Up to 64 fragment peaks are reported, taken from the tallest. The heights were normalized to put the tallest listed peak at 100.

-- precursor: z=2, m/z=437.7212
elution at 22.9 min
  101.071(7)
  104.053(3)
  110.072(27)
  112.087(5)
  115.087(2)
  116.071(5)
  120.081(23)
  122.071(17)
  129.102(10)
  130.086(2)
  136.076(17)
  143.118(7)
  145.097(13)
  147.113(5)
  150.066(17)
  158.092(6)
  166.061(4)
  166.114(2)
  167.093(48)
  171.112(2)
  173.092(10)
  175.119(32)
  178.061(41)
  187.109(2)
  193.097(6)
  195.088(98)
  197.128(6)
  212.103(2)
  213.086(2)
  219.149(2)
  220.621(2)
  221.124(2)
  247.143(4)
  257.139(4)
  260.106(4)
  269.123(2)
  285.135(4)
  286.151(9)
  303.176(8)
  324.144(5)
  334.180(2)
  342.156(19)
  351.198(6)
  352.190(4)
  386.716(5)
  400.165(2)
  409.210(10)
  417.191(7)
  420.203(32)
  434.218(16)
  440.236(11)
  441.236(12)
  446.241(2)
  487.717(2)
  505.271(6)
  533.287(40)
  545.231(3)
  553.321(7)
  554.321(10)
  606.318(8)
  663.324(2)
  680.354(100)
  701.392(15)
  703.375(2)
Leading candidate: GHFVMQR
Conf.: 0.99
Mods: none
Formula: C38H59N13O9S
Monoisotopic mass: 873.4279 Da
Mass error: -0.1 ppm
Observed mass: 873.428 Da
Residues the ladder does not order: none
Interpreted peaks:
  101.071(7) "imm Q"
  104.053(3) "imm M"
  110.072(27) "imm H"
  112.087(5) "imm R-17"
  115.087(2) "n/a"
  116.071(5) "n/a"
  120.081(23) "imm F"
  122.071(17) "n/a"
  129.102(10) "n/a"
  130.086(2) "n/a"
  136.076(17) "n/a"
  143.118(7) "n/a"
  145.097(13) "n/a"
  147.113(5) "n/a"
  150.066(17) "n/a"
  158.092(6) "y1-17"
  166.061(4) "n/a"
  166.114(2) "n/a"
  167.093(48) "a2"
  171.112(2) "n/a"
  173.092(10) "n/a"
  175.119(32) "y1"
  178.061(41) "n/a"
  187.109(2) "n/a"
  193.097(6) "n/a"
  195.088(98) "b2"
  197.128(6) "n/a"
  212.103(2) "n/a"
  213.086(2) "n/a"
  219.149(2) "internal FV-28"
  220.621(2) "n/a"
  221.124(2) "n/a"
  247.143(4) "internal FV"
  257.139(4) "internal HF-28"
  260.106(4) "internal MQ"
  269.123(2) "n/a"
  285.135(4) "internal HF"
  286.151(9) "y2-17"
  303.176(8) "y2"
  324.144(5) "b3-18"
  334.180(2) "n/a"
  342.156(19) "b3"
  351.198(6) "n/a"
  352.190(4) "n/a"
  386.716(5) "n/a"
  400.165(2) "n/a"
  409.210(10) "y6^2"
  417.191(7) "y3-17"
  420.203(32) "n/a"
  434.218(16) "y3"
  440.236(11) "n/a"
  441.236(12) "n/a"
  446.241(2) "n/a"
  487.717(2) "n/a"
  505.271(6) "n/a"
  533.287(40) "y4"
  545.231(3) "n/a"
  553.321(7) "n/a"
  554.321(10) "n/a"
  606.318(8) "n/a"
  663.324(2) "y5-17"
  680.354(100) "y5"
  701.392(15) "n/a"
  703.375(2) "n/a"

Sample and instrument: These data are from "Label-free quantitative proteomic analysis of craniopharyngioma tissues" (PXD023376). Source organism: Homo sapiens. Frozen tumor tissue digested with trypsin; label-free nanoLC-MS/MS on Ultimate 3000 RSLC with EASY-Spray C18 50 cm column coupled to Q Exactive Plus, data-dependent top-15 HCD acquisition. Conditions of this sample: material: tumor tissue; clinical group: adamantinomatous craniopharyngioma. The protease used was trypsin. Note that the data were acquired on Q Exactive Plus with HCD fragmentation.